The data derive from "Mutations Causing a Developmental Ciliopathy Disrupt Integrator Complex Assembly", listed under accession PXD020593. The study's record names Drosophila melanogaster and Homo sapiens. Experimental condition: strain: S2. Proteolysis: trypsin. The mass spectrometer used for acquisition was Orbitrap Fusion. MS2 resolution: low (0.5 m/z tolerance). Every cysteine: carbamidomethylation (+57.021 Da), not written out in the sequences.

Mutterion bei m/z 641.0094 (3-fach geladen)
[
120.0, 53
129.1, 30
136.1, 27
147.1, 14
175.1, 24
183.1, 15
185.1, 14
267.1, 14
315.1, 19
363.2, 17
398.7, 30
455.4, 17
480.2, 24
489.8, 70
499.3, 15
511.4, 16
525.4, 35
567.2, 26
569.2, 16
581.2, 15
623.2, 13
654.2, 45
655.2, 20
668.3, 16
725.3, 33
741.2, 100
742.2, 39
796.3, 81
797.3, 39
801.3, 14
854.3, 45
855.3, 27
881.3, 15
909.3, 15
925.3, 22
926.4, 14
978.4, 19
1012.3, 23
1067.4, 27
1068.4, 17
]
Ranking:
1. RPSIDVGALSALSSSSAFR: confident
Modified residues: none; Theoretical neutral mass: 1920.0065 Da; Matched intensity: 82%; Bond coverage: 12 of 18; Protein match: Protein split ends (spen, Q8SX83); Taxon: Drosophila melanogaster; Observed mass: 1920.006 Da; Order not fixed by the main ion series: R1-D5, S16-F18
Peak annotations: y1 +R (175.1), y4 +SAF (480.2), y5 +S (567.2), y6 +S (654.2), y7 +S (741.2), y8 +L (854.3), y9 +A (925.3), y10 +S (1012.3), b5 (569.2), b6 +V (668.3), b7 +G (725.3), b7(2+) (363.2), b8 +A (796.3), b8(2+) (398.7), b9 +L (909.3), b9(2+) (455.4), b10(2+) +S (499.3), b11 +A (1067.4), b10-H2O (978.4), b10-H2O(2+) (489.8), b11-H2O(2+) (525.4), immonium F (120.0), y6 M+1 (655.2), y7 M+1 (742.2), b8 M+1 (797.3), y8 M+1 (855.3), y9 M+1 (926.4), b11 M+1 (1068.4)